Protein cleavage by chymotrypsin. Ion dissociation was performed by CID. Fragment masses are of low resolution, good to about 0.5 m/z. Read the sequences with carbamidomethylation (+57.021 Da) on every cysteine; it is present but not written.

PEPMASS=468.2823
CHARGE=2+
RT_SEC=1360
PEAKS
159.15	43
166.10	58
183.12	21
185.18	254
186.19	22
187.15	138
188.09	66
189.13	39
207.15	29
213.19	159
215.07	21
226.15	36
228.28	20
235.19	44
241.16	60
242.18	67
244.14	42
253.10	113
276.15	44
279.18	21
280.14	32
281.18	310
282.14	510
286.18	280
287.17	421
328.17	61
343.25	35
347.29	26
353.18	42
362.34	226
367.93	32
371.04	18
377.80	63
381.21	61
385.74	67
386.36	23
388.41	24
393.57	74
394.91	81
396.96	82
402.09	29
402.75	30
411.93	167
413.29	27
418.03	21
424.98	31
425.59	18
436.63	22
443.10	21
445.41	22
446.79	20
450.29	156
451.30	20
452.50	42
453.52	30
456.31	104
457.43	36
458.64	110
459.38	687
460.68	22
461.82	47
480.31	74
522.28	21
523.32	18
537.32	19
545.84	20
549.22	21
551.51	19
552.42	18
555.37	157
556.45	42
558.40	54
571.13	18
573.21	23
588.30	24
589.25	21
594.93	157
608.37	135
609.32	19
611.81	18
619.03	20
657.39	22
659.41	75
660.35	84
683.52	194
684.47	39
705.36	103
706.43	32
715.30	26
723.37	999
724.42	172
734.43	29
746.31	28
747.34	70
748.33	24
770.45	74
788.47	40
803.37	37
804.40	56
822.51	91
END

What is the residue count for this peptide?
8 amino acid residues.

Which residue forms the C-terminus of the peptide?
Phenylalanine (F)

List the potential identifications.
LVDKVKSF
Certainty: 0.99
Runners-up: none

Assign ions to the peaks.
y6 at 723.37 | prec-H2O(2+) at 459.38 | a2 at 185.18 | y6(2+) at 362.34 | b6 at 683.52 | y6+i at 724.42 | y7(2+) at 411.93 | b2 at 213.19 | b5 at 555.37 | y5 at 608.37 | y2 at 253.10 | b4 at 456.31 | y6-H2O at 705.36 | y7 at 822.51 | b7 at 770.45 | y4 at 480.31 | y3 at 381.21 | b3 at 328.17 | y1 at 166.10 | b5+i at 556.45 | b6+i at 684.47 | b4+i at 457.43 | b5-H2O at 537.32 | y5+i at 609.32

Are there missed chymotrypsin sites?
The chain stayed uncut after L1, which makes 1.